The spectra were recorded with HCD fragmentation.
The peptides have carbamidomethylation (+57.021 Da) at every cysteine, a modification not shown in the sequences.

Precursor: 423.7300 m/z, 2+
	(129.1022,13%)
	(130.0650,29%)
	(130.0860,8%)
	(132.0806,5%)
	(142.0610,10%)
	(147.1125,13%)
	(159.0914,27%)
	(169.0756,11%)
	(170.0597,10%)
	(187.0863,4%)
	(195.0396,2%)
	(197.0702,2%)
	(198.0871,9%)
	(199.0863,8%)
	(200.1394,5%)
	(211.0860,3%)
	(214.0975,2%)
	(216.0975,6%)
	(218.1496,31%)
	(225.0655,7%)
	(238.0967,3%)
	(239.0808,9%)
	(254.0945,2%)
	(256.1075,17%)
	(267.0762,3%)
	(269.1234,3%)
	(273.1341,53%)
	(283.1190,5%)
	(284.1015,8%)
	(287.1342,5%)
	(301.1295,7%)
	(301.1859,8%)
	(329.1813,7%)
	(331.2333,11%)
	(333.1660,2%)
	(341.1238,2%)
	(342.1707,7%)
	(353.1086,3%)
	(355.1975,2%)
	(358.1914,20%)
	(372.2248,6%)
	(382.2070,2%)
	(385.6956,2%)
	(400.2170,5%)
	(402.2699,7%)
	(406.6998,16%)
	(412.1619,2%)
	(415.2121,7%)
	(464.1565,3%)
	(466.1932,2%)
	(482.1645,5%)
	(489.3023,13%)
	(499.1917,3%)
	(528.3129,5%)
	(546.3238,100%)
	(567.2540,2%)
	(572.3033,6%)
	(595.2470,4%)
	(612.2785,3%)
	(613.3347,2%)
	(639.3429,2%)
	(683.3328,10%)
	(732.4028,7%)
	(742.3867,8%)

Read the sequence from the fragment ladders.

The precursor's neutral mass is 845.445 Da, given m/z 423.7300 and charge 2+.

Series: y; read from: C-terminus; start: water plus a proton (19.018):
y1 147.1125: +128.0947 = K
y2 218.1496: +71.0371 = A
y3 331.2333: +113.0837 = L/I
y4 402.2699: +71.0366 = A
y5 489.3023: +87.0324 = S
y6 546.3238: +57.0215 = G
y7 732.4028: +186.0790 = W
The last y ion falls 114.05 short of MH+, which corresponds to N

The peptide assignment is NWGSAIAK, for which the calculated mass is 845.440 Da. The steps do not tell L from I, so the letters chosen there are not shown by the ladders.

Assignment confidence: 90%
Fragment assignments: y1 at 147.11, y2 at 218.15, y3 at 331.23, y4 at 402.27, y5 at 489.30, y6 at 546.32, y7 at 732.40, b2 at 301.13, y1-H2O at 129.10, y1-NH3 at 130.09, y2-H2O at 200.14, y6-H2O at 528.31, y7-NH3 2+ at 358.19, b2-H2O at 283.12, b2-NH3 at 284.10, b3-NH3 at 341.12, b5-NH3 at 499.19, b6-NH3 at 612.28, a2 at 273.13, precursor-NH3 2+ at 415.21, internal-GSA-H2O at 198.09, internal-GSA at 216.10, internal-GSAI at 329.18, W immonium at 159.09